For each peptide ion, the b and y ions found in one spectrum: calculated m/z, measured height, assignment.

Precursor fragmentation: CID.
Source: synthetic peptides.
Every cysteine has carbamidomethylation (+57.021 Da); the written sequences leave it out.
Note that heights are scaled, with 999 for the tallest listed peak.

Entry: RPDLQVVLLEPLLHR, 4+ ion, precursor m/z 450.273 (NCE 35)
(175.12,9) = y1, (180.12,1) = y4+++, (185.10,15) = b3++, (212.47,1) = y5+++, (213.13,17) = y3++
(241.64,4) = b4++, (254.16,34) = b2, (293.18,7) = y7+++, (305.67,292) = b5++, (312.18,8) = y2
(318.20,51) = y5++, (330.87,129) = y8+++, (355.20,560) = b6++, (363.90,394) = y9+++, (369.19,41) = b3
(382.72,95) = y6++, (396.92,192) = y10+++, (404.74,705) = b7++, (425.26,18) = y3, (439.27,819) = y7++
(439.61,819) = y11+++, (461.28,310) = b8++, (477.30,40) = y12+++, (482.27,94) = b4, (495.81,999) = y8++
(515.64,58) = y13+++, (517.82,96) = b9++, (538.35,3) = y4, (545.34,758) = y9++, (547.99,5) = y14+++
(582.34,24) = b10++, (594.88,468) = y10++, (610.33,283) = b5, (630.87,1) = b11++, (635.40,57) = y5
(658.91,25) = y11++, (687.41,1) = b12++, (709.40,340) = b6, (764.44,15) = y6, (808.47,77) = b7
(812.48,1) = b14++, (877.53,4) = y7, (921.55,8) = b8, (990.61,1) = y8

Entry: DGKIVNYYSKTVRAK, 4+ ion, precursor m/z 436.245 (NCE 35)
(147.11,95) = y1, (151.08,1) = b3++, (173.06,47) = b2, (218.15,16) = y2, (234.83,12) = y6+++
(237.16,18) = y4++, (257.16,33) = b5++, (263.84,23) = y7+++, (301.15,44) = b3, (314.18,85) = b6++
(318.19,99) = y8+++, (351.73,48) = y6++, (372.55,224) = y9+++, (374.25,53) = y3, (390.20,38) = b10+++
(395.25,504) = y7++, (395.71,331) = b7++, (410.56,200) = y10+++, (414.23,571) = b4, (423.89,419) = b11+++
(443.58,102) = y11+++, (473.32,36) = y4, (476.78,999) = y8++, (477.24,999) = b8++, (481.28,291) = y12+++
(508.94,62) = b13+++, (513.30,156) = b5, (520.76,46) = b9++, (523.98,220) = y13+++, (542.98,360) = y14+++
(558.31,761) = y9++, (574.37,214) = y5, (615.34,503) = y10++, (627.35,209) = b6, (635.33,6) = b11++
(664.87,38) = y11++, (702.46,19) = y6, (721.41,43) = y12++, (785.46,1) = y13++, (789.49,22) = y7
(790.41,78) = b7, (952.56,1) = y8, (953.47,3) = b8, (1040.50,3) = b9

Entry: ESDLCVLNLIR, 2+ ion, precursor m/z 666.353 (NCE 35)
(217.08,9) = b2, (288.20,271) = y2, (332.11,75) = b3, (364.24,7) = y6++, (401.29,256) = y3
(444.26,131) = y7++, (445.19,99) = b4, (500.80,55) = y8++, (515.33,838) = y4, (558.32,33) = y9++
(601.83,35) = y10++, (605.22,113) = b5, (628.41,999) = y5, (704.29,164) = b6, (727.48,613) = y6
(817.38,208) = b7, (887.51,810) = y7, (931.42,62) = b8, (1000.60,102) = y8, (1044.50,144) = b9
(1115.62,75) = y9, (1157.59,188) = b10, (1202.66,6) = y10

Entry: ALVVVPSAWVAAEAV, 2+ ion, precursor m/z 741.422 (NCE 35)
(284.20,129) = b3, (318.17,18) = y3, (383.27,392) = b4, (389.20,27) = y4, (460.24,40) = y5
(482.33,700) = b5, (559.31,101) = y6, (579.39,15) = b6, (666.42,29) = b7, (745.39,1) = y7
(816.43,24) = y8, (903.46,10) = y9, (923.53,111) = b9, (1000.51,999) = y10, (1022.60,101) = b10
(1093.64,60) = b11, (1099.58,308) = y11, (1164.68,75) = b12, (1198.65,54) = y12, (1293.72,93) = b13
(1297.72,1) = y13, (1364.76,9) = b14

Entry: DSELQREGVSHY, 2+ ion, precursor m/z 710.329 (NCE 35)
(203.07,5) = b2, (319.14,216) = y2, (332.11,57) = b3, (365.18,5) = b6++, (406.17,290) = y3
(424.21,22) = y7++, (445.19,42) = b4, (458.21,12) = b8++, (488.24,169) = y8++, (505.24,30) = y4
(507.75,9) = b9++, (544.78,254) = y9++, (551.26,15) = b10++, (562.26,233) = y5, (573.25,22) = b5
(609.30,147) = y10++, (619.79,944) = b11++, (652.82,999) = y11++, (691.30,94) = y6, (729.35,87) = b6
(847.41,206) = y7, (858.40,181) = b7, (915.42,69) = b8, (975.46,117) = y8, (1014.49,667) = b9
(1088.55,50) = y9, (1101.52,454) = b10, (1217.59,10) = y10, (1238.58,15) = b11

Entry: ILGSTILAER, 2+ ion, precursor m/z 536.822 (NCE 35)
(175.12,22) = y1, (227.18,200) = b2, (284.20,34) = b3, (301.19,1) = y5++, (304.16,39) = y2
(351.71,1) = y6++, (371.23,31) = b4, (375.20,116) = y3, (395.23,1) = y7++, (472.28,41) = b5
(480.28,46) = y9++, (488.28,180) = y4, (585.36,67) = b6, (601.37,126) = y5, (698.44,40) = b7
(702.41,109) = y6, (769.48,21) = b8, (789.45,56) = y7, (846.47,999) = y8, (898.52,27) = b9
(959.55,55) = y9

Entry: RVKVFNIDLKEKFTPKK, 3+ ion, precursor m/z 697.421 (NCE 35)
(237.16,8) = y4++, (242.17,24) = b4++, (256.18,16) = b2, (275.21,32) = y2, (315.71,11) = b5++
(372.26,180) = y3, (374.74,17) = y6++, (384.27,40) = b3, (429.27,47) = b7++, (439.26,20) = y7++
(473.31,76) = y4, (483.34,46) = b4, (486.78,204) = b8++, (503.31,47) = y8++, (543.33,86) = b9++
(559.85,503) = y9++, (607.37,160) = b10++, (617.36,54) = y10++, (620.38,123) = y5, (630.41,117) = b5
(671.90,306) = b11++, (673.91,136) = y11++, (735.94,108) = b12++, (744.45,74) = b6, (748.47,203) = y6
(804.46,75) = y13++, (809.48,133) = b13++, (854.00,110) = y14++, (857.54,99) = b7, (860.00,515) = b14++
(877.51,227) = y7, (908.53,143) = b15++, (967.58,49) = y16++, (972.56,999) = b8, (972.58,999) = b16++
(1005.61,98) = y8, (1085.65,81) = b9, (1118.69,81) = y9, (1213.74,6) = b10, (1233.72,35) = y10
(1342.78,8) = b11, (1346.80,3) = y11, (1719.00,5) = b14

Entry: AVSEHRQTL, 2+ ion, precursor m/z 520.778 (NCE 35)
(171.11,79) = b2, (233.15,39) = y2, (258.14,24) = b3, (259.16,5) = y4++, (327.69,99) = y5++
(340.68,7) = b6++, (361.21,29) = y3, (387.19,24) = b4, (392.21,28) = y6++, (404.71,150) = b7++
(435.73,999) = y7++, (455.23,360) = b8++, (485.26,123) = y8++, (517.31,24) = y4, (524.25,3) = b5
(654.37,254) = y5, (680.35,50) = b6, (783.41,76) = y6, (808.41,46) = b7, (870.44,291) = y7
(909.45,5) = b8, (969.51,2) = y8

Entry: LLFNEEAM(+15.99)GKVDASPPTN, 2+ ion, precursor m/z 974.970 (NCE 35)
(331.16,39) = y3, (374.24,2) = b3, (428.21,735) = y4, (464.74,2) = y9++, (488.29,5) = b4
(493.25,5) = y10++, (515.25,117) = y5, (575.28,5) = b10++, (586.28,27) = y6, (602.29,13) = y12++
(617.33,15) = b5, (666.81,5) = y13++, (682.33,7) = b12++, (701.31,43) = y7, (731.33,12) = y14++
(746.37,30) = b6, (761.37,13) = b14++, (788.35,21) = y15++, (800.38,79) = y8, (809.89,25) = b15++
(817.41,28) = b7, (858.42,27) = b16++, (861.89,50) = y16++, (908.94,123) = b17++, (918.43,19) = y17++
(928.47,31) = y9, (964.44,25) = b8, (985.49,59) = y10, (1021.47,16) = b9, (1132.53,56) = y11
(1149.56,91) = b10, (1203.57,69) = y12, (1248.63,99) = b11, (1332.61,40) = y13, (1363.66,78) = b12
(1434.69,215) = b13, (1461.65,15) = y14, (1521.73,999) = b14, (1575.70,11) = y15, (1618.78,16) = b15
(1715.83,2) = b16, (1722.76,3) = y16, (1835.85,1) = y17

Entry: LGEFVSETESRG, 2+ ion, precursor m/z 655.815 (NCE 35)
(232.14,10) = y2, (300.16,74) = b3, (319.17,80) = y3, (383.17,2) = y7++, (432.71,4) = y8++
(447.22,107) = b4, (448.22,100) = y4, (506.24,11) = y9++, (546.29,220) = b5, (549.26,202) = y5
(570.76,19) = y10++, (599.27,12) = y11++, (618.30,179) = b11++, (633.32,48) = b6, (678.31,155) = y6
(762.37,51) = b7, (765.34,999) = y7, (863.41,25) = b8, (864.41,317) = y8, (992.46,32) = b9
(1011.47,152) = y9, (1079.49,11) = b10, (1140.52,15) = y10, (1197.54,23) = y11

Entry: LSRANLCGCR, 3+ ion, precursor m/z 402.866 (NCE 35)
(168.08,3) = y2++, (175.12,15) = y1, (179.12,2) = b3++, (196.59,19) = y3++, (201.12,24) = b2
(214.63,4) = b4++, (271.66,50) = b5++, (276.60,255) = y4++, (328.20,156) = b6++, (333.15,223) = y5++
(335.15,49) = y2, (357.22,26) = b3, (390.17,13) = y6++, (392.17,999) = y3, (408.21,11) = b7++
(425.69,22) = y7++, (428.26,25) = b4, (436.72,11) = b8++, (503.74,215) = y8++, (542.30,294) = b5
(547.25,403) = y9++, (552.20,730) = y4, (655.39,145) = b6, (665.29,35) = y5, (779.33,1) = y6
(815.42,6) = b7, (850.37,1) = y7, (872.44,1) = b8